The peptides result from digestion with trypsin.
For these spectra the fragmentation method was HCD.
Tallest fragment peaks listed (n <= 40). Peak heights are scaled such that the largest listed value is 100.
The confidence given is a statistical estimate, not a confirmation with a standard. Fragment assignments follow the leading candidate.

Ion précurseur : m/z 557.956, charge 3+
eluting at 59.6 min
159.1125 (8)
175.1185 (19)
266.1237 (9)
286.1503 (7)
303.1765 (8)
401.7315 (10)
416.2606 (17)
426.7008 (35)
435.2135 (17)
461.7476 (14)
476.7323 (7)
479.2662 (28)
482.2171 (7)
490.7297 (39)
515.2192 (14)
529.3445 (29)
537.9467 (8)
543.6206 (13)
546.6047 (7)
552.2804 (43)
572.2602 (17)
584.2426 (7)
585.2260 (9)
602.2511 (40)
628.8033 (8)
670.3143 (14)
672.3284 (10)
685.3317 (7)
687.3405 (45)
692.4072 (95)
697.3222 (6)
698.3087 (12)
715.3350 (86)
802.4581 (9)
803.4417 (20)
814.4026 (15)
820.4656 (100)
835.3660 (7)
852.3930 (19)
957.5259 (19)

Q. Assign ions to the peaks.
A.
mz,ion
175.1185,y1+ +R
303.1765,y2+ +Q
416.2606,y3+ +L
529.3445,y4+ +L
692.4072,y5+ +Y
820.4656,y6+ +Q
957.5259,y7+ +H
479.2662,y7++
515.2192,b4+
602.2511,b5+ +S
715.3350,b6+ +I
852.3930,b7+ +H
426.7008,b7++
490.7297,b8++ +Q
572.2602,b9++ +Y
628.8033,b10++ +L
286.1503,y2-NH3+
803.4417,y6-NH3+
584.2426,b5-H2O+
585.2260,b5-NH3+
697.3222,b6-H2O+
698.3087,b6-NH3+
835.3660,b7-NH3+
482.2171,b8-NH3++
687.3405,a6+
552.2804,parent-NH3+++
266.1237,int HQ

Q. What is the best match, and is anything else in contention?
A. [Carbamyl]-RDAESIHQYLLQR
Confidence: 99%

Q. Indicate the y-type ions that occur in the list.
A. y1, y2, y3, y4, y5, y6 and y7.

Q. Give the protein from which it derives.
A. Puromycin-sensitive aminopeptidase (NPEPPS, P55786), residues 900 to 912.

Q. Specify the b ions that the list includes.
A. b4, b5, b6, b7, b8, b9 and b10.

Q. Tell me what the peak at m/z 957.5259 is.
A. m/z 957.5259 corresponds to y7+, i.e. the last 7 residues (HQYLLQR), charge 1+.